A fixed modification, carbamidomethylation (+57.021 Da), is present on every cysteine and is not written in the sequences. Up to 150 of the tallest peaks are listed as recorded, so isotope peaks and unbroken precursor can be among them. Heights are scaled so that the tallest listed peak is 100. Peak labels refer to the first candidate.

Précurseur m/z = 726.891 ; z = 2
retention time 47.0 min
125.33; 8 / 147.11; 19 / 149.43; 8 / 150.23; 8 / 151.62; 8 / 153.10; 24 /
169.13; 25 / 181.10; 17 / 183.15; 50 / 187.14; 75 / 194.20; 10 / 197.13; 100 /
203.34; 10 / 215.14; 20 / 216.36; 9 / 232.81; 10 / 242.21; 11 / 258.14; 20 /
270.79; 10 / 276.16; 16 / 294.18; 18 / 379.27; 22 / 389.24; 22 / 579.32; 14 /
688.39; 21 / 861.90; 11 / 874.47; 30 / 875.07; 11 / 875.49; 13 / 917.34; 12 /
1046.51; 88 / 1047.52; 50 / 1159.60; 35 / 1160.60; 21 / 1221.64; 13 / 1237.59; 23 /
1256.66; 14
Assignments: 147.11 is y1; 169.13 is a2; 197.13 is b2; 258.14 is y2-18; 276.16 is y2; 294.18 is b3; 389.24 is y3; 579.32 is b6; 688.39 is y6; 874.47 is y7; 1046.51 is y9; 1047.52 is y9 M+1; 1159.60 is y10; 1160.60 is y10 M+1; 1256.66 is y11
Match: [+26.0157]-LGPIGDWGLEIEK - 90%
Share of listed intensity explained: 56% | Backbone bonds with an ion: 8 of 12 | Source protein: Ferredoxin--NADP reductase (Fjoh_1507, A5FJT9) | Location: 251-263 | Protein's organism: Flavobacterium johnsoniae | Precursor neutral mass: 1451.767 Da

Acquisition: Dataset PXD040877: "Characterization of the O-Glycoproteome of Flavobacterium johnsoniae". The sample was prepared from Flavobacterium johnsoniae UW101. Sample details: strain: UW101; extract: SDS-PAGE gel bands, trypsin digest. Enzyme: trypsin. Spectrometer: Orbitrap Fusion Lumos.